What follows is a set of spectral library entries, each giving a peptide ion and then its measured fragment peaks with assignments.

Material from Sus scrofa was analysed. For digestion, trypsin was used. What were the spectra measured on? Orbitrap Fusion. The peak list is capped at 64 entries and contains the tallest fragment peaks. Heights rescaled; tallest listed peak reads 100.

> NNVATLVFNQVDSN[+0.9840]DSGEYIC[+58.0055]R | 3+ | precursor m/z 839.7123
- 173.46	12
- 173.47	100
- 173.51	11
- 175.12	4 y1+
- 185.79	2
- 195.88	2
- 201.12	2
- 229.09	7 b2+
- 257.49	2
- 262.12	3
- 296.45	2
- 310.14	3
- 328.16	9 b3+
- 336.13	4 y2+
- 449.22	4 y3+
- 481.51	3
- 481.61	3
- 481.69	3
- 487.26	3
- 487.76	3
- 520.74	2
- 595.32	4 b6-H2O+
- 601.73	3 y10++
- 612.29	3 y4+
- 647.33	2
- 712.40	4 b7+
- 741.30	3
- 795.35	3
- 798.36	4 y6+
- 861.42	4
- 885.38	12 y7+
- 1000.41	6 y8+
- 1007.42	5
- 1109.53	3
- 1115.44	10 y9+
- 1202.46	9 y10+
- 1300.47	3 y11-NH3+
- 1317.49	19 y11+
- 1416.55	5 y12+
- 1417.54	6
- 1988.40	3
Confidence: confident

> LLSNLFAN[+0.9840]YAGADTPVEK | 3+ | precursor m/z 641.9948
- 173.50	23
- 173.51	10
- 175.12	5
- 187.07	4 internal AN[+0.9840]
- 187.14	38
- 199.18	15 a2+
- 202.08	6 internal SN
- 215.14	27
- 227.17	5 b2+
- 251.10	6
- 258.15	4 y2-H2O+
- 276.15	6 y2+
- 287.17	5 y5++
- 314.21	17 b3+
- 315.17	6 internal LSN
- 326.17	6 internal PVE
- 334.14	4 internal FAN[+0.9840]
- 350.13	4 internal AN[+0.9840]Y
- 427.29	4
- 428.25	6 b4+
- 444.22	3 y9++
- 472.28	38 y4+
- 513.34	4 a5+
- 524.31	6 b5-NH3+
- 541.26	4
- 541.34	13 b5+
- 544.18	4
- 566.19	5
- 573.33	28 y5+
- 629.37	11
- 648.30	4
- 670.34	4 y6-H2O+
- 671.37	6 b6-NH3+
- 688.35	34 y6+
- 727.37	3
- 744.40	25
- 759.40	19 y7+
- 783.54	8
- 798.40	7 y8-H2O+
- 816.41	100 y8+
- 824.39	5
- 840.45	3
- 855.46	4
- 856.45	4 b8-H2O+
- 857.48	46
- 858.47	7
- 869.44	4 y9-H2O+
- 874.47	31 b8+
- 876.48	5
- 881.45	4
- 887.45	26 y9+
- 889.44	4
- 968.61	7
- 970.57	47
- 989.47	3
- 998.51	4
- 1019.53	3 b9-H2O+
- 1020.53	4 b9-H2O+ 13C
- 1021.50	4
- 1037.54	8 b9+
- 1050.50	4 y10+
- 1069.63	28
- 1165.55	6 y11+
- 1236.59	5 y12+
Confidence: confident

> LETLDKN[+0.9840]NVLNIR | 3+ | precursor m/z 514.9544
- 136.08	41
- 143.12	5
- 147.11	5
- 173.46	6
- 173.47	53
- 173.51	6
- 175.12	16 y1+
- 185.17	8
- 187.14	16
- 197.13	8
- 201.12	5
- 213.09	4
- 215.14	61 a2+
- 226.12	5
- 235.14	12
- 243.13	34 b2+
- 244.13	9
- 283.14	49
- 288.20	9 y2+
- 311.14	13
- 312.15	4
- 344.18	6 b3+
- 402.25	24 y3+
- 403.24	9
- 404.73	5
- 446.26	4
- 472.27	9
- 486.29	17 y8++
- 490.25	6
- 497.26	16
- 543.80	29 y9++
- 559.27	5
- 589.33	31
- 596.33	8
- 600.34	15 y10++
- 614.40	8 y5+
- 619.29	6
- 640.04	10
- 641.86	6 y11-H2O++
- 642.35	11 y11-NH3++
- 650.86	100 y11++
- 665.89	5
- 684.34	5
- 690.33	22
- 697.37	11
- 700.36	7
- 706.38	23 y12-H2O++
- 709.41	4
- 715.39	32 y12++
- 718.37	67
- 728.44	17 y6+
- 741.37	17
- 765.45	18
- 800.46	7
- 843.46	30 y7+
- 865.44	19
- 872.51	5
- 891.51	5
- 928.50	6
- 929.47	9
- 971.56	9 y8+
- 1001.57	4
- 1030.60	8
- 1086.59	18 y9+
Confidence: fairly confident